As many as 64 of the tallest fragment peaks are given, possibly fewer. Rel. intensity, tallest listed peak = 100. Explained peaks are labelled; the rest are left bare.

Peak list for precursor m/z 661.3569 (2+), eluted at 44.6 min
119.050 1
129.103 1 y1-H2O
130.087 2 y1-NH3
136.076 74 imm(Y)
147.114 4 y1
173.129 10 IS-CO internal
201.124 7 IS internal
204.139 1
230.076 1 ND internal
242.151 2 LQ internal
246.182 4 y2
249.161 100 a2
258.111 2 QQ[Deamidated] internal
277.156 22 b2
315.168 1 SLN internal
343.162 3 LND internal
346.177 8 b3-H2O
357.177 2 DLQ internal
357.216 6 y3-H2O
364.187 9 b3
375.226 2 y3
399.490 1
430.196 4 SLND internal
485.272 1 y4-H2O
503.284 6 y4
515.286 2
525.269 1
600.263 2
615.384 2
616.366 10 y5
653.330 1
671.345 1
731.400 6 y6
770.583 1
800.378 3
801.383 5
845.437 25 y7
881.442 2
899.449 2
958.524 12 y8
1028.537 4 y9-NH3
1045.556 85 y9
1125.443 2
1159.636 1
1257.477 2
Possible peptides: {"YISLNDLQQ[Deamidated]VK": 0.90, "YISLNDLQ[Deamidated]QVK": 0.10}
Modified residues: deamidation on Q9 | Theoretical neutral mass: 1320.6925 Da | Cleavages seen: 9 of 10 | From protein: Glycerophosphocholine cholinephosphodiesterase ENPP6 (ENPP6, Q6UWR7) | Taxon: Homo sapiens | Neutral mass: 1320.699 Da | Order not shown by the fragments: Y1-I2

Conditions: The origin of the sample is Homo sapiens. The enzyme used for digestion was trypsin. Fragmented using HCD.